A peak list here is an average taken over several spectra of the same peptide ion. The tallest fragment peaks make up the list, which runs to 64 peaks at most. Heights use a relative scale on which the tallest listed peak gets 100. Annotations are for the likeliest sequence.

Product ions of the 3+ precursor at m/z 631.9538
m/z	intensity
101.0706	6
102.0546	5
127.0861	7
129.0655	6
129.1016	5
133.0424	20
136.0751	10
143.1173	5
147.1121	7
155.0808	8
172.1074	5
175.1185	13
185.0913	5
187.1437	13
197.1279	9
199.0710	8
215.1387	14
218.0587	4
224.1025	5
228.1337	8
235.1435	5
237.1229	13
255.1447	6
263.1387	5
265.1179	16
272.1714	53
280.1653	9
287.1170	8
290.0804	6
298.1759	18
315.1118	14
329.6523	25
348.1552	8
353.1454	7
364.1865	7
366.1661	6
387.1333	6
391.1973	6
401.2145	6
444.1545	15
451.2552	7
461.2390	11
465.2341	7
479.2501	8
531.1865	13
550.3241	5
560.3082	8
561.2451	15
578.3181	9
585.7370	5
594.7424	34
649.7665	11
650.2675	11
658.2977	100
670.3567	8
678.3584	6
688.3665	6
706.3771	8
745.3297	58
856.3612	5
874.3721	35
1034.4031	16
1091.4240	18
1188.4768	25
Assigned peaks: imm Q at 101.07, imm E at 102.05, int PG-28 at 127.09, imm C(cam) at 133.04, imm Y at 136.08, int PG at 155.08, y1 at 175.12, int SP at 185.09, a2 at 187.14, b2-18 at 197.13, b2 at 215.14, int GC[Carbamidomethyl] at 218.06, int VQ at 228.13, int YV-28 at 235.14, int TY-28 at 237.12, y2-17 at 255.14, int YV at 263.14, int TY at 265.12, y2 at 272.17, int C[Carbamidomethyl]E at 290.08, b3-18 at 298.18, int PGC[Carbamidomethyl] at 315.11, y5^2 at 329.65, int TTY-18 at 348.16, int TYV at 364.19, int TTY at 366.17, int PC[Carbamidomethyl]E at 387.13, int YVQ at 391.20, y3 at 401.21, int PGC[Carbamidomethyl]E at 444.15, a4 at 451.26, b4-18 at 461.24, int TTYV at 465.23, b4 at 479.25, int PGC[Carbamidomethyl]ES at 531.19, a5 at 550.32, b5-18 at 560.31, y4 at 561.25, b5 at 578.32, y10-18^2 at 585.74, y10^2 at 594.74, y11-18^2 at 649.77, y11-18^2 iso1 at 650.27, y5 at 658.30, b6-18 at 688.37, b6 at 706.38, y6 at 745.33, y7-18 at 856.36, y7 at 874.37, y8 at 1034.40, y9 at 1091.42, y10 at 1188.48
Peptide: LTTYVQPGC[Carbamidomethyl]ESPC[Carbamidomethyl]EPR
Match probability: 99%
Could also be: -
Mods: carbamidomethylation on C9 and carbamidomethylation on C13
Intensity explained: 91%
Cleavages seen: 13 of 15
Protein match: Keratin-associated protein 3-1 (KRTAP3-1, Q9BYR8)
Residues the ladder does not order: L1-T2, T3-Y4

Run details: Material from Homo sapiens was analysed. Spectra were acquired by HCD fragmentation.